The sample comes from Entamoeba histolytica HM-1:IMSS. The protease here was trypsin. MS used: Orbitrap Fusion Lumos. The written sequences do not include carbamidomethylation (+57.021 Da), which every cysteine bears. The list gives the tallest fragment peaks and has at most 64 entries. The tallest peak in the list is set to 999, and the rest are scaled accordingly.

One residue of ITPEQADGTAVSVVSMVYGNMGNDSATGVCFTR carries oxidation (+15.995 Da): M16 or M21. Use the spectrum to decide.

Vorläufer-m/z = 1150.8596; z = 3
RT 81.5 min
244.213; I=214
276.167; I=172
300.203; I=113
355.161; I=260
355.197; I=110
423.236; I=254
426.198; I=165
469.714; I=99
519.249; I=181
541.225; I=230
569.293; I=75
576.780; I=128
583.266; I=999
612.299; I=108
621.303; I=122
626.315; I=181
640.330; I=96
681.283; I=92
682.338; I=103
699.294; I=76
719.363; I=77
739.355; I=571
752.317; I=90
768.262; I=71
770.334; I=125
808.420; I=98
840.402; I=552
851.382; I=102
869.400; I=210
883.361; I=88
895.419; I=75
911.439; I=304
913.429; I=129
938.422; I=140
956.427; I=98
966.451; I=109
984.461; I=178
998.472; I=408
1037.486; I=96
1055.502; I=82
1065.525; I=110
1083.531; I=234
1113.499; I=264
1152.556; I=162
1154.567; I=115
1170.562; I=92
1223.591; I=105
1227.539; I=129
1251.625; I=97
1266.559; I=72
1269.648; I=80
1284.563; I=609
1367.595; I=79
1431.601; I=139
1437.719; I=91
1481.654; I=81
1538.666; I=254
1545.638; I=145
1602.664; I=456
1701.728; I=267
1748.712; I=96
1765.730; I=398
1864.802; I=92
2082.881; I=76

Agreement with y14 at 1545.638, y15 at 1602.664 and y16 at 1765.730 is found for M21 but not for M16. The position is M21, as in ITPEQADGTAVSVVSMVYGNM[+15.9949]GNDSATGVCFTR.

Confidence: 99%
Fragment ions:
| m/z | ion |
|---|---|
| 276.167 | y2 |
| 355.161 | internal-PEQ |
| 423.236 | y3 |
| 426.198 | internal-PEQA |
| 541.225 | internal-PEQAD |
| 569.293 | b5 |
| 583.266 | y4 |
| 640.330 | b6 |
| 682.338 | y5 |
| 739.355 | y6 |
| 840.402 | y7 |
| 883.361 | y16^2+ |
| 895.419 | b9-H2O |
| 911.439 | y8 |
| 913.429 | b9 |
| 966.451 | b10-H2O |
| 984.461 | b10 |
| 998.472 | y9 |
| 1065.525 | b11-H2O |
| 1083.531 | b11 |
| 1113.499 | y10 |
| 1152.556 | b12-H2O |
| 1170.562 | b12 |
| 1227.539 | y11 |
| 1251.625 | b13-H2O |
| 1266.559 | y12-H2O |
| 1284.563 | y12 |
| 1367.595 | y13-CH4SO |
| 1431.601 | y13 |
| 1437.719 | b15-H2O |
| 1538.666 | y15-CH4SO |
| 1545.638 | y14 |
| 1602.664 | y15 |
| 1701.728 | y16-CH4SO |
| 1748.712 | y16-NH3 |
| 1765.730 | y16 |
| 1864.802 | y17 |
| 2082.881 | y19 |